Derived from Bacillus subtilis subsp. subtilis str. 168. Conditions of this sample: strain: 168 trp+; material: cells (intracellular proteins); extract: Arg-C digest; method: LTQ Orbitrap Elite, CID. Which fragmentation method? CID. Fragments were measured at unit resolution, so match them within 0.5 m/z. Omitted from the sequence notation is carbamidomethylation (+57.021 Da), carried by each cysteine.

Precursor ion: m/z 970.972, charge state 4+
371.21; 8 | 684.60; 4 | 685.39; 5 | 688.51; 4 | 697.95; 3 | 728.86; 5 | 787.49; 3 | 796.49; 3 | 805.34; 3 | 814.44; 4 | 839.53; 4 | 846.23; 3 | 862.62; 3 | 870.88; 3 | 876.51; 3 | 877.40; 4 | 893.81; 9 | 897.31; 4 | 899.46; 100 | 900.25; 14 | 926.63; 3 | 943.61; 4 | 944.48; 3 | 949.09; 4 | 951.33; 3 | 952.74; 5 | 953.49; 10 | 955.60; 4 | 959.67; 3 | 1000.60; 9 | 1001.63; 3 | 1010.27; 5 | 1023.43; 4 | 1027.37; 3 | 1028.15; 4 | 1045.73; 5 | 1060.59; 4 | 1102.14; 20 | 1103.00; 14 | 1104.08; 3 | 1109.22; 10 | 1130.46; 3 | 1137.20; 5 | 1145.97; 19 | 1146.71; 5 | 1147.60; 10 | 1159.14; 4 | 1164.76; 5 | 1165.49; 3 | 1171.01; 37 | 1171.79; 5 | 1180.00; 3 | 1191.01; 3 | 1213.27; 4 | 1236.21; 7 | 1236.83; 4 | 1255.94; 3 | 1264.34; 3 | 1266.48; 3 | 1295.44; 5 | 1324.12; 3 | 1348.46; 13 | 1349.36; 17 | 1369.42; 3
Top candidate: KVYVEGSSSDIQVPMREIALSPTTGSFGEEENAPVR with an M+1 precursor
P(correct): 0.60
Lower-ranked matches: KVYVEGSSSDIQ(+0.98)VPMREIALSPTTGSFGEEENAPVR - 0.15
Neutral mass: 3879.859 Da (M+1 peak)
Fragment matches, taking the likeliest candidate:
- 371.21: y3
- 685.39: y6
- 814.44: y7
- 1000.60: y9
- 1147.60: y10
- 1165.49: b11
- 953.49: b17++
- 1010.27: b18++
- 1045.73: b19++
- 1102.14: b20++
- 1145.97: b21++
- 1295.44: b24++
- 1109.22: b31+++
- 1171.01: b33+++
- 1349.36: y25-H2O++
- 1001.63: y9 M+1